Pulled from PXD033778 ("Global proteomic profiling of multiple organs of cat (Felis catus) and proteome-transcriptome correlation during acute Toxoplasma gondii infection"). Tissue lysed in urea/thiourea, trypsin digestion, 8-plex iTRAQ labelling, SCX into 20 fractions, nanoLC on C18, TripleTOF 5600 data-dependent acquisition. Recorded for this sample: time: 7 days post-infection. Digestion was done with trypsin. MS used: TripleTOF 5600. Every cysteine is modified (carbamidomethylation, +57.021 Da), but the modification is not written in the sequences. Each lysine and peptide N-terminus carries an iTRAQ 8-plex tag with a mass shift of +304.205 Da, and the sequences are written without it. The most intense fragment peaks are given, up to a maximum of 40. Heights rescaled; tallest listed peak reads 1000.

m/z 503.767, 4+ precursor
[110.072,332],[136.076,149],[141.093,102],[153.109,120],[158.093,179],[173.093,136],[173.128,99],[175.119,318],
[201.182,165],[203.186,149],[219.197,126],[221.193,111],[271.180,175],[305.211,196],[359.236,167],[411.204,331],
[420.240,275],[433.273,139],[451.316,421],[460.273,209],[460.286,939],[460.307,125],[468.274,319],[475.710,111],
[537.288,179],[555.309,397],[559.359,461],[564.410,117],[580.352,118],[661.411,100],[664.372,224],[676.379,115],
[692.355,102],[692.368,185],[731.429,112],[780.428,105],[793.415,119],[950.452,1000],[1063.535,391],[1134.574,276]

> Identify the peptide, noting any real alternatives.
YSHEEIAM(ox)ATVTALR
How sure: almost certain, 99%

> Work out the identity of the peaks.
175.119 -> y1 +R, 359.236 -> y3 +AL, 460.286 -> y4 +T, 559.359 -> y5 +V, 731.429 -> y7 +AT, 468.274 -> b1 +Y, 555.309 -> b2 +S, 692.368 -> b3 +H, 411.204 -> b4++ +E, 950.452 -> b5 +E, 1063.535 -> b6 +I, 1134.574 -> b7 +A, 158.093 -> y1-NH3, 271.180 -> y2-NH3, 537.288 -> b2-H2O, 664.372 -> a3, 173.093 -> internal AT, 110.072 -> immonium H, 136.076 -> immonium Y, 305.211 -> whole tag